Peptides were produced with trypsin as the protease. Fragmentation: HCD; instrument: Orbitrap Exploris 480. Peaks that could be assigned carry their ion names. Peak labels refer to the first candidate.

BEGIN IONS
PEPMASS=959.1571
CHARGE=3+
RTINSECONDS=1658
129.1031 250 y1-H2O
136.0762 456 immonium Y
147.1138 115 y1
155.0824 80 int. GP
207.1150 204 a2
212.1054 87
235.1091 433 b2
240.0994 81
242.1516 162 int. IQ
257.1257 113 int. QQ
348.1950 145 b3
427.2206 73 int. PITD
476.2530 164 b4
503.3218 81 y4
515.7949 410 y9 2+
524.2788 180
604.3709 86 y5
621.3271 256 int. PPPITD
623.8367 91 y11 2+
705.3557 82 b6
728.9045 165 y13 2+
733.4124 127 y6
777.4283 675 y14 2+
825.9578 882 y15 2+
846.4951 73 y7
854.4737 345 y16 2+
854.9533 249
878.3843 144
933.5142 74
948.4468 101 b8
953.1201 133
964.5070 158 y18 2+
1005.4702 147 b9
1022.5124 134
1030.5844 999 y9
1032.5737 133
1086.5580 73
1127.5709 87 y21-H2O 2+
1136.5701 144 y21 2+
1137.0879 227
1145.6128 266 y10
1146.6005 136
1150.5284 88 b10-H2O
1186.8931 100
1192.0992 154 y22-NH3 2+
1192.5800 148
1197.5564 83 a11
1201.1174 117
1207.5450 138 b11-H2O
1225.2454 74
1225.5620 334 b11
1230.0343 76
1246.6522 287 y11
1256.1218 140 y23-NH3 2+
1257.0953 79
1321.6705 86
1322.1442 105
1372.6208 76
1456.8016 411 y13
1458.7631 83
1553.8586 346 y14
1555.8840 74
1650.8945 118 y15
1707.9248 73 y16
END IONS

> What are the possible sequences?
YAIQQTQDGYGPPPITDPSLETKVEK
Chance of being right: 99%
Not ruled out: n/a

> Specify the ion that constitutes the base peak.
At m/z 1030.5844: y9, corresponding to the last 9 residues (PSLETKVEK), charge 1+.

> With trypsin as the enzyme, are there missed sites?
missed=1; after K23.

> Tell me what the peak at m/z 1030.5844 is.
m/z 1030.5844 represents y9, namely the last 9 residues (PSLETKVEK), charge 1+.

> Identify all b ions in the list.
b2, b3, b4, b6, b8, b9 and b11.